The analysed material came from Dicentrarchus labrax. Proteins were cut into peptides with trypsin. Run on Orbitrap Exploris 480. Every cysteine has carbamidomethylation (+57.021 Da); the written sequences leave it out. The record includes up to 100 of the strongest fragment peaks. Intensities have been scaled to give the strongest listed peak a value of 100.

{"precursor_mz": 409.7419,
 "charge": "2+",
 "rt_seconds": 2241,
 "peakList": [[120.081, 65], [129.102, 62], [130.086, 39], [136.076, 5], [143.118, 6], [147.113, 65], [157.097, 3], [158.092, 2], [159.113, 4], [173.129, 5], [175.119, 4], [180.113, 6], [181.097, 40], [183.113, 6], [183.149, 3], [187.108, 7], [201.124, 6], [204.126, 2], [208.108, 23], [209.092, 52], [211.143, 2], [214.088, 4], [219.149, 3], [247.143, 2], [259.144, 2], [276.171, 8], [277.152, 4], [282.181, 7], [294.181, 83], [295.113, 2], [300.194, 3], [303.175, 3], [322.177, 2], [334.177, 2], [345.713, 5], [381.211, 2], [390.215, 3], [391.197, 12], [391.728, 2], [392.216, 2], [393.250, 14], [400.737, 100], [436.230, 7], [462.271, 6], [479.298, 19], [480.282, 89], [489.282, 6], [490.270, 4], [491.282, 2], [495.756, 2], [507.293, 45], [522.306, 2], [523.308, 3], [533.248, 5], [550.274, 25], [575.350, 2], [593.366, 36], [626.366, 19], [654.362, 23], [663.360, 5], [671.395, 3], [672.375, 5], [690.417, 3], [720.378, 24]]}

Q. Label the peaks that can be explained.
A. imm F at 120.081, y1-H2O at 129.102, y1-NH3 at 130.086, y1 at 147.113, int(SV-CO) at 159.113, int(IS-CO) at 173.129, int(IS-H2O) at 183.113, int(PI-CO) at 183.149, int(SV) at 187.108, int(IS) at 201.124, b2-H2O at 208.108, b2-NH3 at 209.092, int(PI) at 211.143, int(VF-CO) at 219.149, int(VF) at 247.143, y2-H2O at 276.171, y2-NH3 at 277.152, int(ISV-H2O) at 282.181, y2 at 294.181, int(ISV) at 300.194, b3-NH3 at 322.177, int(SVF) at 334.177, y6^2 at 345.713, y3 at 393.250, precursor-H2O^2 at 400.737, y4-H2O at 462.271, y4 at 480.282, b5-H2O at 507.293, y5-H2O at 575.350, y5 at 593.366, b6-H2O at 654.362, b6 at 672.375, y6 at 690.417

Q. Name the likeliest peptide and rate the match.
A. QPISVFK (prob. 0.99)
Looks chimeric with: VGINGFGR (2+), giving b2 at 157.097, y1 at 175.119, y4 at 436.230, y5 at 550.274, y6 at 663.360, y7 at 720.378